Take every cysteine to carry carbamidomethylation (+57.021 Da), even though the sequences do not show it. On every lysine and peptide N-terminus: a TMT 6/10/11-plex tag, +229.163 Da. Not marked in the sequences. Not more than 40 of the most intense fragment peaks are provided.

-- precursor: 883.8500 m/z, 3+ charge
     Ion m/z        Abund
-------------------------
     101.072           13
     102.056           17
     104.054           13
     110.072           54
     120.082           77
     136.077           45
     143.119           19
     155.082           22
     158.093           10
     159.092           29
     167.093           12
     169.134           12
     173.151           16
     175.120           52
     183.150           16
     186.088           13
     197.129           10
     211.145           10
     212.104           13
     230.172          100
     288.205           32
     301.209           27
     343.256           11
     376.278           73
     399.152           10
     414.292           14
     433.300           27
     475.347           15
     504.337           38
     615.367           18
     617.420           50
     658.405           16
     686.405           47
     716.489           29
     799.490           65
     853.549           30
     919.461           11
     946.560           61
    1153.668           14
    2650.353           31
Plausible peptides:
* AINSAIFPGIQGGPLMHVIAGK [0.99]
PTMs: only the fixed ones; Chemical formula: C116[13C]8H203N29[15N]2O30S; Theoretical neutral mass: 2648.5242 Da; Intensity explained: 70%; Backbone bonds with an ion: 12 of 21; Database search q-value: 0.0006; Protein: Serine hydroxymethyltransferase (glyA, Q0K7W0); Location: 249-270; Taxon: Cupriavidus necator; Precursor neutral mass: 2648.528 Da
Fragment matches: imm. Q (101.072), imm. M (104.054), imm. H (110.072), imm. F (120.082), int PG (155.082), int QG-CO (158.093), int PL-CO (183.150), int QG (186.088), int PL (211.145), int GGP (212.104), whole tag (230.172), b(1) (301.209), y(1) (376.278), b(2) (414.292), y(2) (433.300), y(3) (504.337), b(4) (615.367), y(4) (617.420), b(5) (686.405), y(5) (716.489), b(6) (799.490), y(6) (853.549), b(7) (946.560)

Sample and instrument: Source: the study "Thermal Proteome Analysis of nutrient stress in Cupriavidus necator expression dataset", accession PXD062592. Sample species: Cupriavidus necator H16. Recorded for this sample: strain: H16; material: cells. Digested with trypsin. The peptides were measured on Q Exactive. Fragment peaks have been charge-reduced to 1+ wherever their charge could be determined.